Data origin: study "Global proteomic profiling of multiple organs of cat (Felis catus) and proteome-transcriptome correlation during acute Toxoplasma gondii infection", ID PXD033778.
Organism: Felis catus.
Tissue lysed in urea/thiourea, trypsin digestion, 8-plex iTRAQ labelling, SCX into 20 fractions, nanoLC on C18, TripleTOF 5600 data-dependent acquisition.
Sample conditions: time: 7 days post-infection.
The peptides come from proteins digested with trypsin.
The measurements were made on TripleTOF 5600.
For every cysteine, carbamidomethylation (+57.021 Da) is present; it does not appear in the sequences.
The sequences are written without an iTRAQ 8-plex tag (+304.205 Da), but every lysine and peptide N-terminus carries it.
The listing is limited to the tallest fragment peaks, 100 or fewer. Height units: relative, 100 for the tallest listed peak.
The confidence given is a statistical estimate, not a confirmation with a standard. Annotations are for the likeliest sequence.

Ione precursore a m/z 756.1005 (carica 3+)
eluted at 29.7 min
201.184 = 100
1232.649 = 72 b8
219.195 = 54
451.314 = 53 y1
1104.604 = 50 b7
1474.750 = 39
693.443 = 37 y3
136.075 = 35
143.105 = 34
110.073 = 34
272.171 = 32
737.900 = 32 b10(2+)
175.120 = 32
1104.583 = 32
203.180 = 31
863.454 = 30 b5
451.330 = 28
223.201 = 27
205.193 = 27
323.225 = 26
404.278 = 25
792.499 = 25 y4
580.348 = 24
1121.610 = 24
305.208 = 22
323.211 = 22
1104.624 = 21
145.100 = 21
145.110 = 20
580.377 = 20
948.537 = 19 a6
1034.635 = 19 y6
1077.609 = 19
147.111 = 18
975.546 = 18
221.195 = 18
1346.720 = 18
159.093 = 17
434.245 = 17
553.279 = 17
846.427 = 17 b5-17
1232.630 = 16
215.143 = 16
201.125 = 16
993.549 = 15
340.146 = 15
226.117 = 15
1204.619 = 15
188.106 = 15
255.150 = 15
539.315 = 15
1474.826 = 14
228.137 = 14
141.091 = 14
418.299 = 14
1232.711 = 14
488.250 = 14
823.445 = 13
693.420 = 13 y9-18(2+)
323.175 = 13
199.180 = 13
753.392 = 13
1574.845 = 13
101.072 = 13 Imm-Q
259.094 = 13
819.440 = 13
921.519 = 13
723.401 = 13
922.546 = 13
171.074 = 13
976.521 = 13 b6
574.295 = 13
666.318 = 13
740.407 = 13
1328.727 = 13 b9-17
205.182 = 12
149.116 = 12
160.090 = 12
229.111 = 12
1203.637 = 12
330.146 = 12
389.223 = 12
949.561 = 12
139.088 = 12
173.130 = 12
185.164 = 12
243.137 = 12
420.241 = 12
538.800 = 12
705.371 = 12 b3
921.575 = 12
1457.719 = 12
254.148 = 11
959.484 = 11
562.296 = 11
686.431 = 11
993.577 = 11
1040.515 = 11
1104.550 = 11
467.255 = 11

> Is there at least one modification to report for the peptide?
None to report.

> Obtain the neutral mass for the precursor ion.
(m/z − 1.00728) × 3 = 2265.280 Da.

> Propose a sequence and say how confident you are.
{"ERDSALQQLEVLEK": 0.99}

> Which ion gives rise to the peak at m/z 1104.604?
The ion at m/z 1104.604 is b7, corresponding to the first 7 residues (ERDSALQ), charge 1+.

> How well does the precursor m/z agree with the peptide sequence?
With a calculated m/z of 756.1003, the error comes to +0.3 ppm.